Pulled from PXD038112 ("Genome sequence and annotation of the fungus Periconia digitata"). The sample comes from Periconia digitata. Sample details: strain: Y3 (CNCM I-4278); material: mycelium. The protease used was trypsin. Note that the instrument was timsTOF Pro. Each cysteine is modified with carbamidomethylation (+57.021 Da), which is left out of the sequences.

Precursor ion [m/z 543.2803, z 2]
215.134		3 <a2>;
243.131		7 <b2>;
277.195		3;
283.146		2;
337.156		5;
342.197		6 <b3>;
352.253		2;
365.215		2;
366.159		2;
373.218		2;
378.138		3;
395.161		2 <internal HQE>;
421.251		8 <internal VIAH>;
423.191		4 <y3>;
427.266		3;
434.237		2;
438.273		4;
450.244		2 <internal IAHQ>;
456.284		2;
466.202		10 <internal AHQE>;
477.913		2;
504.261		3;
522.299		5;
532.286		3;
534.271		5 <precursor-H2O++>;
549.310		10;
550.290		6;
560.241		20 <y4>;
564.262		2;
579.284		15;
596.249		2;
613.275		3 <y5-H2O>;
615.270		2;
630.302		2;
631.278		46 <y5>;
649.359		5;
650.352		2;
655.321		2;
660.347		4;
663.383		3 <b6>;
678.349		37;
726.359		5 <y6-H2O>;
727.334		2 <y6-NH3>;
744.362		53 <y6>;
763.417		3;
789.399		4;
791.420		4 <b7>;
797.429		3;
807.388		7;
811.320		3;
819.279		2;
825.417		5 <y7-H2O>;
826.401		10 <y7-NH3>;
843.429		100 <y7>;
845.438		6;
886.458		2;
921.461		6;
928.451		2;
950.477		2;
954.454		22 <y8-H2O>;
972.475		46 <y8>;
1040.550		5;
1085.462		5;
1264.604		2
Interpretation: IEVIAHQEF
How sure: very strong, 99%
Modified residues: none
Calculated monoisotopic mass: 1084.5553 Da
Precursor mass error: -8.5 ppm
Backbone bonds with an ion: 7 of 8
Source protein: Ribosomal protein L22e (PDIGIT_LOCUS2959, A0A9W4XFG2)
Location: 68-76
Organism: Periconia digitata
Precursor neutral mass: 1084.546 Da
Termini: one end was not made by the enzyme
Order not fixed by the main ion series: E8-F9